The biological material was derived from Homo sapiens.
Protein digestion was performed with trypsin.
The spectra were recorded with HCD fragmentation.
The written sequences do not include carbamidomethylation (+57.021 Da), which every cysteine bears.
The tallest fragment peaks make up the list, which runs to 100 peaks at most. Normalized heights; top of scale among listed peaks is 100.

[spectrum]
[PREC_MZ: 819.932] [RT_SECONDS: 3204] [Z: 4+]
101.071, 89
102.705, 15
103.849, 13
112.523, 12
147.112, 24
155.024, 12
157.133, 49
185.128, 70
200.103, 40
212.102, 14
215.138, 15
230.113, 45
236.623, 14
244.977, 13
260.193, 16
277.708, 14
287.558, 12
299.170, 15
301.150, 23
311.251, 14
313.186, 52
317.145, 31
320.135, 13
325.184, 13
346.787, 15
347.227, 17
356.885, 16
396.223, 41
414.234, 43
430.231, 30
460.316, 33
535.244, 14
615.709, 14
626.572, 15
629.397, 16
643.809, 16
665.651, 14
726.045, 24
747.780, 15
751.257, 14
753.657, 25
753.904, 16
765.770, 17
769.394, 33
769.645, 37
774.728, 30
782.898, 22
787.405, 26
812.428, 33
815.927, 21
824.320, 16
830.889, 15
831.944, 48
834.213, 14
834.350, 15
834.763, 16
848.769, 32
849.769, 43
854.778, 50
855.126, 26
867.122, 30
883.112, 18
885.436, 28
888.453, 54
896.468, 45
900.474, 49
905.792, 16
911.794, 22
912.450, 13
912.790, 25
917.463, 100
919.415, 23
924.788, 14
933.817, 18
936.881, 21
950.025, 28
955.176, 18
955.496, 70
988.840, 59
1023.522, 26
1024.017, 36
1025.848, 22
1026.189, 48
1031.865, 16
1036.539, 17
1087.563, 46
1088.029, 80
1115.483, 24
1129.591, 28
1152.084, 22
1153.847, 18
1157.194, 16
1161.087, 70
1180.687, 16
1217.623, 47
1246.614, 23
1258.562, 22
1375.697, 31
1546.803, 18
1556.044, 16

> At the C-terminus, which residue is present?
K, lysine.

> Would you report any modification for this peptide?
Yes, it has oxidation on M12.

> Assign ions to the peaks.
Imm-Q = 101.071; y1 = 147.112; a2 = 157.133; b2 = 185.128; y2 = 260.193; internal-QLG = 299.170; internal-AQT = 301.150; b3 = 313.186; internal-STQ = 317.145; y3 = 347.227; b4-H2O = 396.223; b4 = 414.234; internal-QTLS = 430.231; y4 = 460.316; y15 2+ = 831.944; y22 3+ = 854.778; y23 3+ = 888.453; y16 2+ = 900.474; y24 3+ = 917.463; y17 2+ = 950.025; y25 3+ = 955.176; y26 3+ = 988.840; y18 2+ = 1023.522; y18 2+ isotope = 1024.017; y10 = 1036.539; y19 2+ = 1087.563; y20-H2O 2+ = 1152.084; y20 2+ = 1161.087; y21 2+ = 1217.623; y24 2+ = 1375.697; y27 2+ = 1546.803

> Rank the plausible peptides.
{"LAQTLSTQLFQM[+15.9949]VHTQRQLGDAFADLSLK": "99%"}

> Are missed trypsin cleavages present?
Yes, 1: after R17.